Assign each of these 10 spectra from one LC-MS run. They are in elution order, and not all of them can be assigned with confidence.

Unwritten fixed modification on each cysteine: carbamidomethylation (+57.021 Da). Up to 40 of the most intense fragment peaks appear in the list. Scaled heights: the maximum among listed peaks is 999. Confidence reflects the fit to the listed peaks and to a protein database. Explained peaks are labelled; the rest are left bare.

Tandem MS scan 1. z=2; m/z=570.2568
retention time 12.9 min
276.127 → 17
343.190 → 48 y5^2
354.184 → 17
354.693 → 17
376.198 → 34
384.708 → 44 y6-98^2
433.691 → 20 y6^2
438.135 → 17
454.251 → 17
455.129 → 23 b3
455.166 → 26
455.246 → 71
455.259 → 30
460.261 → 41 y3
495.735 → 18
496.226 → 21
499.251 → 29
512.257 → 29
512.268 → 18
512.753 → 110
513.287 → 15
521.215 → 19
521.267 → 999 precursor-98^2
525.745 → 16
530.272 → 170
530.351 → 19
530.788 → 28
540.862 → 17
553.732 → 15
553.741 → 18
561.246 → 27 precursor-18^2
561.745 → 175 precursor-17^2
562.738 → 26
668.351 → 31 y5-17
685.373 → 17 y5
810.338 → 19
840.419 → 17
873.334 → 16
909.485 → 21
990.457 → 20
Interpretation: CLT(ph)PQRER
Match probability: 0.90
Modified residues: phosphorylation on T3
Theoretical neutral mass: 1138.4954 Da
Protein match: Serine/arginine repetitive matrix protein 2 (SRRM2, Q9UQ35)

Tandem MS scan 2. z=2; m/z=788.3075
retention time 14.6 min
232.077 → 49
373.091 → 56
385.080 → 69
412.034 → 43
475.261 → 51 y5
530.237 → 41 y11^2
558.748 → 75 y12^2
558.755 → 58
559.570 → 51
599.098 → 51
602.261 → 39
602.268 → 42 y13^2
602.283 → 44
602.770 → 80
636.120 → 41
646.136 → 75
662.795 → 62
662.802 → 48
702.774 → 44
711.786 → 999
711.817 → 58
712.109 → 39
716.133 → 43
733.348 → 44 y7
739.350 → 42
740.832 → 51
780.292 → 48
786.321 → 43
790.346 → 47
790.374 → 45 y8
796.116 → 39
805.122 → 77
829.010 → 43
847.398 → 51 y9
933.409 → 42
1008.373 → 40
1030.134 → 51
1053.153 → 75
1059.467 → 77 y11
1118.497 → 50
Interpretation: Y(ph)ESGPDGGEEGVSGR
Match probability: 0.50
Could also be: YES(ph)GPDGGEEGVSGR, probability 0.35
These differ only in where the modification sits.
Protein match: Isoform G of Kinesin light chain 1 (KLC1, Q07866-3)

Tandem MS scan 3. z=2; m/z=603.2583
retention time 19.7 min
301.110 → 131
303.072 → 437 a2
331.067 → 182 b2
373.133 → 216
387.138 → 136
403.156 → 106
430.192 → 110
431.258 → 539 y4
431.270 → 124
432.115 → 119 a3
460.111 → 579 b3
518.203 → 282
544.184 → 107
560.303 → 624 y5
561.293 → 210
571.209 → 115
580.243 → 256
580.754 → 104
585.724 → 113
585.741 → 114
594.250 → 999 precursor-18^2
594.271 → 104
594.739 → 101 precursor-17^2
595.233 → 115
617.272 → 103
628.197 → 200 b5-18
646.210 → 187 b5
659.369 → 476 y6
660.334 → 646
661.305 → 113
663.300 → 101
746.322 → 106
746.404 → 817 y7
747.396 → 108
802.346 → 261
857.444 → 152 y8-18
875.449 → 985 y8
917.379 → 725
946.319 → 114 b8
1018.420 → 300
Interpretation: SY(ph)ESVEGNIK
Match probability: 0.99
Modified residues: phosphorylation on Y2
Theoretical neutral mass: 1204.5013 Da
Protein match: Nuclear receptor corepressor 1 (NCOR1, O75376)

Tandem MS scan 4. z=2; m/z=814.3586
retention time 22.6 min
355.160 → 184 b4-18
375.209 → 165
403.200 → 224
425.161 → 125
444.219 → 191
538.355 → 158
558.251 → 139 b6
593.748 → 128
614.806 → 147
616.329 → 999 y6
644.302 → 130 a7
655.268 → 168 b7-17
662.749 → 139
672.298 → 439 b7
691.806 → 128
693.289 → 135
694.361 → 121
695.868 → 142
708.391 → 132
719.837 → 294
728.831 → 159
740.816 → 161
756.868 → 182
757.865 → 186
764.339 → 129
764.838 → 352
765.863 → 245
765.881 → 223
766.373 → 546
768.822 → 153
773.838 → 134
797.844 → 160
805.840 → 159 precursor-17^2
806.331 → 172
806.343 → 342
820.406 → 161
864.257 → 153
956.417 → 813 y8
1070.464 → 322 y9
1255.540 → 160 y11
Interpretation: DGSLANNPY(ph)PGDVTK
Match probability: 0.90
Modified residues: phosphorylation on Y9
Theoretical neutral mass: 1626.6927 Da
Protein match: Ubiquitin-associated protein 2 (UBAP2, Q5T6F2)

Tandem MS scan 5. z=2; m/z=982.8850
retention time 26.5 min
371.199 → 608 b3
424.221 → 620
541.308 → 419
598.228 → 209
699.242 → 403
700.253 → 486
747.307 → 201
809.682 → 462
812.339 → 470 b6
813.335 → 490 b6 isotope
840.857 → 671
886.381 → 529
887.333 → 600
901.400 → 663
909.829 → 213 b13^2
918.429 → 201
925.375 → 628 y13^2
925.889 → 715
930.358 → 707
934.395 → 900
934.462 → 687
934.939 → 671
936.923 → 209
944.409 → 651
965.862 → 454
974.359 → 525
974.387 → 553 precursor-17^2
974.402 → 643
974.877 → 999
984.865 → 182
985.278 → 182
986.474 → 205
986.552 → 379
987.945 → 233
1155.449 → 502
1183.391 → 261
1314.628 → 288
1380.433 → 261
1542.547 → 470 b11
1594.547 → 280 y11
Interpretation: DRVPTY(ph)QY(ph)NMNFEK
Match probability: 0.90
Modified residues: phosphorylation on Y6 and phosphorylation on Y8
Theoretical neutral mass: 1963.7577 Da
Protein match: Caspase-7 (CASP7, P55210)

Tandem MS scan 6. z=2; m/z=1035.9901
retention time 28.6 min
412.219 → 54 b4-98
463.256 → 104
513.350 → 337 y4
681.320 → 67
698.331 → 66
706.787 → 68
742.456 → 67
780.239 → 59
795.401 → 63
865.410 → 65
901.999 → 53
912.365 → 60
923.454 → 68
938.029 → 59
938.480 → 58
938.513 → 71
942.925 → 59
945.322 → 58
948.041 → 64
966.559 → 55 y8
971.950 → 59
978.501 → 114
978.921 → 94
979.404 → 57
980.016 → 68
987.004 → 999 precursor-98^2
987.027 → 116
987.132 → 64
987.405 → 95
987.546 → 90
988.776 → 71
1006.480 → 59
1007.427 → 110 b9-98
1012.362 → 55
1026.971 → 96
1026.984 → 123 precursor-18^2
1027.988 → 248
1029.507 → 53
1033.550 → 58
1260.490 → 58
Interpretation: TQLS(ph)QGRSS(ph)PQLDPLRK
Match probability: 0.30
Could also be: TQLSQGRS(ph)S(ph)PQLDPLRK, probability 0.10; T(ph)QLSQGRSS(ph)PQLDPLRK, probability 0.10; TQLS(ph)QGRS(ph)SPQLDPLRK, probability 0.05; anything else, probability 0.45
These differ only in where the modification sits.

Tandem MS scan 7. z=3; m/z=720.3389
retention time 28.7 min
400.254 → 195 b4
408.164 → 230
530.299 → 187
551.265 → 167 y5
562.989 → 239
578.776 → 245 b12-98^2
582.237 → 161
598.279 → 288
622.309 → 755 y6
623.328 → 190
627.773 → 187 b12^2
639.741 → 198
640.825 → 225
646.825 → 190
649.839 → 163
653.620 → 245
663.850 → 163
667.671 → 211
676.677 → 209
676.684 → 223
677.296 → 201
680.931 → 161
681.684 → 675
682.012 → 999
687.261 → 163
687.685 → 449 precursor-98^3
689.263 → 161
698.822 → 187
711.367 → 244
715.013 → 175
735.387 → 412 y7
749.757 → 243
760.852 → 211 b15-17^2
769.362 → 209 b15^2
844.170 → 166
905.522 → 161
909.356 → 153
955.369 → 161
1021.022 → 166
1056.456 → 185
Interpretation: KVTAEADSSS(ph)PTGILATSESK
Match probability: 0.55
Could also be: KVTAEADSS(ph)SPTGILATSESK, probability 0.15; KVTAEADS(ph)SSPTGILATSESK, probability 0.10; KVTAEADSSSPT(ph)GILATSESK, probability 0.05
These differ only in where the modification sits.
Protein match: Shootin-1 (SHTN1, A0MZ66)

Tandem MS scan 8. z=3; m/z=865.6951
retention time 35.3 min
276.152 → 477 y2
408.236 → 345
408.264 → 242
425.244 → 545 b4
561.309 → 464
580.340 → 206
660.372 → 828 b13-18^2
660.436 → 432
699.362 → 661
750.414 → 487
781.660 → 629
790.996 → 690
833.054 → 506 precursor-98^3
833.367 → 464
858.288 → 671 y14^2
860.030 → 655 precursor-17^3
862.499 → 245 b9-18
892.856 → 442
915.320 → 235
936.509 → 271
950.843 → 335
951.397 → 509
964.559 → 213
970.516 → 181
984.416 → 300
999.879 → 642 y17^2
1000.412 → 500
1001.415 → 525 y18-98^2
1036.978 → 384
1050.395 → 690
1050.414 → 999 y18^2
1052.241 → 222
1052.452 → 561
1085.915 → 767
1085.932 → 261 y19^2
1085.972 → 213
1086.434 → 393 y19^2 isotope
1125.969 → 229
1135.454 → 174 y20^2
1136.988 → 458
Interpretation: EPVVATVALTEARDSDS(ph)S(ph)DTDEK
Match probability: 0.30
Could also be: EPVVATVALTEARDS(ph)DS(ph)SDTDEK, probability 0.20; EPVVATVALTEARDS(ph)DSS(ph)DTDEK, probability 0.15; EPVVATVALTEARDSDS(ph)SDT(ph)DEK, probability 0.05; anything else, probability 0.30
These differ only in where the modification sits.

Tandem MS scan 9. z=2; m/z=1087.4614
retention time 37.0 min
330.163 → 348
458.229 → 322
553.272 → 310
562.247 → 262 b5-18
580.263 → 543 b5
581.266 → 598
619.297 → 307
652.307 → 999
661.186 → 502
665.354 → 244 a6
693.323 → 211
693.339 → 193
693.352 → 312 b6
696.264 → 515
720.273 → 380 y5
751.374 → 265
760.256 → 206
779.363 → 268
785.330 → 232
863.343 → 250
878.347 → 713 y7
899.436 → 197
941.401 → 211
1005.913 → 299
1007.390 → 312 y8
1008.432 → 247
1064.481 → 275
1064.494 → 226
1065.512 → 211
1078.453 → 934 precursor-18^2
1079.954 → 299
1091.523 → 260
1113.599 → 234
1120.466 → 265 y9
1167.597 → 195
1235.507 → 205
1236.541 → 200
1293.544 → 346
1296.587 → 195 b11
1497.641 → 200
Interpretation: YSESLLCSNLESATY(ph)SNR
Match probability: 0.55
Could also be: YSESLLCSNLESATYS(ph)NR, probability 0.25; anything else, probability 0.20
These differ only in where the modification sits.
Protein match: Mitochondrial import receptor subunit TOM34 (TOMM34, Q15785)

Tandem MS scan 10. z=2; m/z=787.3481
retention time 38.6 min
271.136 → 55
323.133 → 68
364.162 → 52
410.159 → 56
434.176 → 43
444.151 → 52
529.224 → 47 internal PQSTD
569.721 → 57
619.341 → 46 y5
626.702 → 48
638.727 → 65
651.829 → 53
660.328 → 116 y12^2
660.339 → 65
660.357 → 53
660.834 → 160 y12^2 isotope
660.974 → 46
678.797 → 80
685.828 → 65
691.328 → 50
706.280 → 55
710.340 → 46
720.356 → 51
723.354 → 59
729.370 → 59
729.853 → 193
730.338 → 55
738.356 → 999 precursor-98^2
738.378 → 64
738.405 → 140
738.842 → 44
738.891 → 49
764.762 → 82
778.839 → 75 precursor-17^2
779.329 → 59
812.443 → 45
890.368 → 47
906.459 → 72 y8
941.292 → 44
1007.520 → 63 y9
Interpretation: SS(ph)PQSTDTAMDLLK
Match probability: 0.60
Could also be: S(ph)SPQSTDTAMDLLK, probability 0.25; anything else, probability 0.15
These differ only in where the modification sits.
Protein match: HMG domain-containing protein 4 (HMGXB4, Q9UGU5)

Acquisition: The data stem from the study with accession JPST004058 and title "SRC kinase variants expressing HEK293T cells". The sample comes from Homo sapiens. Sample conditions: strain: HEK293T; material: cell lysate; extract: TiO2 phosphopeptide enrichment. The sample was digested using trypsin.